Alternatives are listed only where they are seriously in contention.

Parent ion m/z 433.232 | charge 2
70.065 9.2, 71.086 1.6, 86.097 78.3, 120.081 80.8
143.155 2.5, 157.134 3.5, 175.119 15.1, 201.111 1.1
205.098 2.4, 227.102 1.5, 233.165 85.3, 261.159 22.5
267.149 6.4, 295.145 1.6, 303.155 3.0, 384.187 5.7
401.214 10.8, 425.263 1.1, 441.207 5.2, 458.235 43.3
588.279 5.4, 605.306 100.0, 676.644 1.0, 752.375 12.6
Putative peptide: LFFGPER
Est. probability: 99%
Bonds covered: 5 of 6 | Measured neutral mass: 864.449 Da
What each peak is: imm. P at 70.07, imm. L/I at 86.10, imm. F at 120.08, y1 at 175.12, int. FG at 205.10, int. PE at 227.10, a2 at 233.17, b2 at 261.16, int. FF-CO at 267.15, int. FF at 295.15, y5 2+ at 303.16, y3-NH3 at 384.19, y3 at 401.21, y4-NH3 at 441.21, y4 at 458.24, y5-NH3 at 588.28, y5 at 605.31, y6 at 752.38

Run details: The sample derives from Sordaria macrospora. Sample conditions: strain: R19027 (wild type); genotype: wild type; genome: PRJNA391581; material: mycelium; time: 7 days; medium: BMM liquid medium; method: trypsin digestion, pH 8. Proteins were proteolysed with trypsin.